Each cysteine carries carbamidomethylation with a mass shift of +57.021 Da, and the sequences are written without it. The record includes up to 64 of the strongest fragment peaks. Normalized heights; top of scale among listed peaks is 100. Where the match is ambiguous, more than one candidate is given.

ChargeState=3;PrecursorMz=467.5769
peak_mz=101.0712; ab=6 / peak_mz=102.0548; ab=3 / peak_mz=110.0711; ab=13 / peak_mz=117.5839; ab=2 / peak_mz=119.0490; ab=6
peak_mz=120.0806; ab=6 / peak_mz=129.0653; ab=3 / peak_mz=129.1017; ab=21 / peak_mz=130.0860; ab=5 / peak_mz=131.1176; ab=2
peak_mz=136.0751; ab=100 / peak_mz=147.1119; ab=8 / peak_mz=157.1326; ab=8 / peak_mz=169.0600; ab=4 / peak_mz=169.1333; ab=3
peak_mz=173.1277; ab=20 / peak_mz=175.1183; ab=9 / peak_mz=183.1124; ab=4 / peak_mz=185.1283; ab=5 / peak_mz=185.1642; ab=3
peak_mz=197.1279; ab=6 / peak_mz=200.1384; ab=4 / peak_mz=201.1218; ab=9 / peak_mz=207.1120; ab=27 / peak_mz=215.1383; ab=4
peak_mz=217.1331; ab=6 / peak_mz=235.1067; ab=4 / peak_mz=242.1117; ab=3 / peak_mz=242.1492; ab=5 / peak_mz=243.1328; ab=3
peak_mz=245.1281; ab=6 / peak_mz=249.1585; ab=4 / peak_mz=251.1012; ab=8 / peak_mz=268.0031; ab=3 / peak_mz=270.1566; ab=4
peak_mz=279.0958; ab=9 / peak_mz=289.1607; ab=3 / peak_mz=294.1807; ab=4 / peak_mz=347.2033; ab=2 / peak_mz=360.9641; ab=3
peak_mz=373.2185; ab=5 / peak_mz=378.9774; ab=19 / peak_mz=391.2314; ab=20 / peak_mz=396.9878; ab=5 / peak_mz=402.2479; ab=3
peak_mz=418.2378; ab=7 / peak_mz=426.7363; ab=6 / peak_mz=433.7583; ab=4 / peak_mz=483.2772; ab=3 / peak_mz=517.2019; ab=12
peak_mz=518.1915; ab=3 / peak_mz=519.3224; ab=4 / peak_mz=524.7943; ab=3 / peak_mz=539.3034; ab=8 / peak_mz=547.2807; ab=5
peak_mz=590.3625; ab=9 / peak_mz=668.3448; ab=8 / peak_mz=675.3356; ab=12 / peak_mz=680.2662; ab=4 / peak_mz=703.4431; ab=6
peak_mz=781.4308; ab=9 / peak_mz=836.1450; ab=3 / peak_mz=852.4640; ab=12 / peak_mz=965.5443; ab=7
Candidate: QGAYDYLAKPFK (confidence 99%)
PTMs: none
Chemical formula: C67H97N15O18
Monoisotopic mass: 1399.7136 Da
Precursor error: -3.4 ppm
Matched intensity: 41%
Backbone bonds with an ion: 7 of 11
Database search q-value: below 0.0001
From protein: Acetoacetate metabolism regulatory protein AtoC (atoC, A0A0K2G9H9)
Order not fixed by the main ion series: Q1-D5
Fragment annotation: y1 (147.1119), y2 (294.1807), y3 (391.2314), y4 (519.3224), y5 (590.3625), y6 (703.4431), y7^2 (433.7583), y1-H2O (129.1017), y1-NH3 (130.0860), y3-H2O (373.2185), b2-NH3 (169.0600), b5-H2O (517.2019), b6-H2O (680.2662), a1 (101.0712), Imm-F (120.0806), Imm-Y (136.0751)
Likely co-fragmented peptide: AYTVLAIEHLNR, charge 3, m/z 467.26; its peaks: y1 (175.1183), b2 (235.1067), y2 (289.1607), y4 (539.3034), y5 (668.3448), y6 (781.4308), y7 (852.4640), y8 (965.5443)

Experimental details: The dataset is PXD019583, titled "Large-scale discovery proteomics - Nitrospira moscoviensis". Organism(s): Nitrospira moscoviensis. The sample: run type: fraction series; strain: M-1; genome: NZ_CP011801.1; material: cells; medium: NOB mineral salts medium with nitrite; setting: membrane bioreactor, steady state; extract: soluble protein fraction, high pH reversed-phase fractionated; fraction: high pH fraction 8. Proteins were cut into peptides with trypsin. The instrument was Q Exactive.